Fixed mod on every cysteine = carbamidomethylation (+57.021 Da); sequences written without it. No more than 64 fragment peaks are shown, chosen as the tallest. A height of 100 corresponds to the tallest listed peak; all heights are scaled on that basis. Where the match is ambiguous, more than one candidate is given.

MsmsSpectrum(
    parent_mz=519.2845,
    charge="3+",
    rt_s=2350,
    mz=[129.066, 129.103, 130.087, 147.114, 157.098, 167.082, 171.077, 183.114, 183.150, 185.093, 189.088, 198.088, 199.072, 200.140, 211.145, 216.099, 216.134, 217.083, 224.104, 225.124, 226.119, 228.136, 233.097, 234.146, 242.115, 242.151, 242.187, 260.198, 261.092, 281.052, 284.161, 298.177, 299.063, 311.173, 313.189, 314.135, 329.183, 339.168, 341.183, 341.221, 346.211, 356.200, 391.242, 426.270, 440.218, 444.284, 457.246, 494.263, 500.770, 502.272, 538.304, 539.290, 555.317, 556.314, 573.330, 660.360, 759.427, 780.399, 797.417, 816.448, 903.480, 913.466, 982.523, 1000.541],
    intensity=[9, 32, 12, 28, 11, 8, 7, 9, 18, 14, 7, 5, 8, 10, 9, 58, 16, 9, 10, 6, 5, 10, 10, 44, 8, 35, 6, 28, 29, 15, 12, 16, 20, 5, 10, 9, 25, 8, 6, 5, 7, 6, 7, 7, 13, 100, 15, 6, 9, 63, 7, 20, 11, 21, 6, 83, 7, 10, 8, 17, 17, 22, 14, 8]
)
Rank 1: TNLQVPSGVSEPISK
Match probability: 99%
Modified residues: none; Formula: C67H114N18O24; Monoisotopic mass: 1554.8253 Da; Explained intensity: 75%; From protein: Synaptotagmin-16 (SYT16, Q17RD7); Protein positions: 336-350; Precursor neutral mass: 1554.832 Da
Assigned peaks:
129.103  y1-H2O
130.087  y1-NH3
147.114  y1
157.098  int. GV
167.082  int. PS-H2O
183.150  int. PI-CO
185.093  int. PS
189.088  int. SE-CO
198.088  b2-H2O
199.072  b2-NH3
200.140  int. NL-CO
211.145  int. PI
216.099  b2
216.134  y2-H2O
217.083  int. SE
224.104  int. PSG-H2O
228.136  int. NL
234.146  y2
242.115  int. PSG
242.151  int. LQ
284.161  int. VPS
298.177  int. PIS
311.173  b3-H2O
314.135  int. SEP
329.183  b3
341.183  int. VPSG
341.221  int. LQV
426.270  y4-H2O
440.218  b4-NH3
444.284  y4
457.246  b4
500.770  y10++
538.304  b5-H2O
539.290  b5-NH3
555.317  y5-H2O
556.314  b5
573.330  y5
660.360  y6
759.427  y7
780.399  b8-NH3
797.417  b8
816.448  y8
903.480  y9
982.523  y10-H2O
1000.541  y10

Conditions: Source organism: Homo sapiens. The peptides come from proteins digested with trypsin. Precursors were fragmented using HCD.